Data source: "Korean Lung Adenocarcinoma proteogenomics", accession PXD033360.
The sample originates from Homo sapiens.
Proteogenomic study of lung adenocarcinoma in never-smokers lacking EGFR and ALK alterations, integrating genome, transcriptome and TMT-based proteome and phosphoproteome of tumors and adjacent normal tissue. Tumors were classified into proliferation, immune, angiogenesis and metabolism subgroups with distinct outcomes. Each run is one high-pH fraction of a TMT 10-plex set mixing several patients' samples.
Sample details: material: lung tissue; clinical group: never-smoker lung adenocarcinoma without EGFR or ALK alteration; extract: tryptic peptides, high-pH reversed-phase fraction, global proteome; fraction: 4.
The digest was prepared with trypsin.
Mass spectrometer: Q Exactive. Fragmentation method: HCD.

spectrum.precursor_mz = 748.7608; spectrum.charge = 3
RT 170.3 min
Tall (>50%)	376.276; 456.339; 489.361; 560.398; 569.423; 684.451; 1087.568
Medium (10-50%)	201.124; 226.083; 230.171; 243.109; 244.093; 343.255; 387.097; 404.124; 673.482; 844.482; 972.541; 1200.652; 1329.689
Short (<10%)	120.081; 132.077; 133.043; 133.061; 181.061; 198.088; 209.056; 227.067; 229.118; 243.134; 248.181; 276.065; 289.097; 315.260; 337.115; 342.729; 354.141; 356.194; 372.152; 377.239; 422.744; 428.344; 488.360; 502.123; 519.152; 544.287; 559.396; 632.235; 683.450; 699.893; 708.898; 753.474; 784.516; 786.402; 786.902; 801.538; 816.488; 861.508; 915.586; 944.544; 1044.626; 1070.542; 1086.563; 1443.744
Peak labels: imm. C(cam) = 133.043, int LD-CO = 201.124, int LD = 229.118, intact tag = 230.171, int NQ = 243.109, int IE = 243.134, int QD = 244.093, int DC[Carbamidomethyl] = 276.065, int C[Carbamidomethyl]Q = 289.097, a1 = 315.260, b1 = 343.255, int ENQ-H2O = 354.141, int NQL = 356.194, int ENQ = 372.152, y1 = 376.276, int DC[Carbamidomethyl]Q = 404.124, a2 = 428.344, b2 = 456.339, y2 = 489.361, int DC[Carbamidomethyl]QD = 519.152, y3 = 560.398, b3 = 569.423, y4 = 673.482, b4 = 684.451, y5-NH3 = 784.516, y5 = 801.538, a5 = 816.488, b5 = 844.482, y6 = 915.586, a6 = 944.544, b6 = 972.541, y7 = 1044.626, b7-NH3 = 1070.542, b7 = 1087.568, b8 = 1200.652, b9 = 1329.689, b10 = 1443.744
Assignment: [TMT6plex]-LLLDC[Carbamidomethyl]QDIENQLAIK[TMT6plex]
Reliability: 99%
Modified residues: a TMT 6/10/11-plex tag on the N-terminus, carbamidomethylation on C5 and a TMT 6/10/11-plex tag on K15 | Chemical formula: C93[13C]8H172N22[15N]2O30S | Calculated mass: 2243.2601 Da | Mass error: +0.2 ppm | Intensity explained: 85% | Cleavages seen: 14 of 14 | Source protein: Nesprin-2 (SYNE2, Q8WXH0) | Stretches of unproven order: none